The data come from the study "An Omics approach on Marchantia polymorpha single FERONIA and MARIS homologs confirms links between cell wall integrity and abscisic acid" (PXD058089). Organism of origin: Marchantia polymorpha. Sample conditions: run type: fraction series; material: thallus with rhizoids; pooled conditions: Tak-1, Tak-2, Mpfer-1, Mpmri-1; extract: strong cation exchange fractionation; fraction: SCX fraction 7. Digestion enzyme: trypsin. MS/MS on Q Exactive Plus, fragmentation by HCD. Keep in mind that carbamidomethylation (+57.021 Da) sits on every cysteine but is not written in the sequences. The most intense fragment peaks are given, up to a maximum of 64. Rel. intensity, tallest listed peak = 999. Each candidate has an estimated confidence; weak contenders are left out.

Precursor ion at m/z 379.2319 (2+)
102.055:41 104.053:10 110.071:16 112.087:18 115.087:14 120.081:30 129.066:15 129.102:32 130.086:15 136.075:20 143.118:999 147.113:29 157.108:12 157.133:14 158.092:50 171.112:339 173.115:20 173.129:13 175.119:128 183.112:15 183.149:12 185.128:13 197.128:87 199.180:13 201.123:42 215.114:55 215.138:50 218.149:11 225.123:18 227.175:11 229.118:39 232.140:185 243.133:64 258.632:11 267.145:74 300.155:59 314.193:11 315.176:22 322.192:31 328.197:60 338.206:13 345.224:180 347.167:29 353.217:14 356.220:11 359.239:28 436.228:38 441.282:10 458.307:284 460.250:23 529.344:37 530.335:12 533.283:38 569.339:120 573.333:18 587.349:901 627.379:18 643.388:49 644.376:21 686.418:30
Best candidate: AVELLGR
Conf.: 0.99
Elemental formula: C33H60N10O10 | Error: -0.2 ppm | Intensity explained: 82% | Backbone bonds with an ion: 6 of 6 | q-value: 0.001 | Measured neutral mass: 756.449 Da
Peaks accounted for: y(1) at 175.119 | y(2) at 232.140 | y(3) at 345.224 | y(4) at 458.307 | y(5) at 587.349 | y(6) at 686.418 | b(2) at 171.112 | b(3) at 300.155 | y(1)-H2O at 157.108 | y(1)-NH3 at 158.092 | y(2)-NH3 at 215.114 | y(3)-NH3 at 328.197 | y(4)-NH3 at 441.282 | y(5)-H2O at 569.339 | a(2) at 143.118 | internal-LL-CO at 199.180 | internal-VE-CO at 201.123 | internal-EL-CO at 215.138 | internal-EL-H2O at 225.123 | internal-LL at 227.175 | internal-VE at 229.118 | internal-EL at 243.133 | internal-ELL-H2O at 338.206 | internal-ELL at 356.220 | Imm-E at 102.055 | Imm-R-NH3 at 112.087